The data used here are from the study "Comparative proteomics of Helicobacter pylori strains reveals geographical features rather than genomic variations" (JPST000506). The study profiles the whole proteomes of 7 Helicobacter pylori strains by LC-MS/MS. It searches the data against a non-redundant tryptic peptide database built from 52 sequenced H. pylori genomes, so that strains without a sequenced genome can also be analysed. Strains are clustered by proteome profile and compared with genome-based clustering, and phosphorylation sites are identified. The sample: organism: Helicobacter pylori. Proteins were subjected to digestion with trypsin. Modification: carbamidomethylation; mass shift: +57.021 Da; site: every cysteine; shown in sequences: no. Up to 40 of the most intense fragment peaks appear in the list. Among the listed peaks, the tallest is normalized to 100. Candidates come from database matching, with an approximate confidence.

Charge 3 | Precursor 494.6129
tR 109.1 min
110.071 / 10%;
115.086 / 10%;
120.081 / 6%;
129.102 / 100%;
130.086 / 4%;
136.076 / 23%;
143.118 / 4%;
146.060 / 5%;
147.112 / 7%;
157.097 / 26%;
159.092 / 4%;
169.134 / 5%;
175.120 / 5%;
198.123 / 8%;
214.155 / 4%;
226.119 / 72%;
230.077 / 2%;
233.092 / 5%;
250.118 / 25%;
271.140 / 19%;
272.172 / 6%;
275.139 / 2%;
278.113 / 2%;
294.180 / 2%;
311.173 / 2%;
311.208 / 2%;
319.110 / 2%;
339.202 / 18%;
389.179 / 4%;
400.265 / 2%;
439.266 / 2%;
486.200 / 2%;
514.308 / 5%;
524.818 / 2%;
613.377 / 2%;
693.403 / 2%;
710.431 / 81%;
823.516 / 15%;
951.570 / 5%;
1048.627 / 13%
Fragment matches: 175.120 -> y1 +R; 272.172 -> y2 +P; 400.265 -> y3 +K; 514.308 -> y4 +N; 613.377 -> y5 +V; 710.431 -> y6 +P; 823.516 -> y7 +I; 951.570 -> y8 +Q; 1048.627 -> y9 +P; 524.818 -> y9^2; 157.097 -> b2 +GV; 271.140 -> b3 +N; 693.403 -> y6-17; 129.102 -> a2; 198.123 -> internal-PQ-28; 226.119 -> internal-PQ; 250.118 -> internal-NY-28; 278.113 -> internal-NY; 311.173 -> internal-PVN; 339.202 -> internal-PQI; 389.179 -> internal-YPQ; 439.266 -> internal-PVNK; 136.076 -> imm. Y
Peptide matches:
#1 GVNYPQIPVNKPR | firm, 99%
Mods: none
Monoisotopic mass: 1480.8150 Da
Bond coverage: 11 of 12
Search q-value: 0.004
Source protein: Catalase (katA, P77872)
Taxon: Helicobacter pylori
Neutral mass: 1480.817 Da
Residues whose order the peaks leave open: G1-V2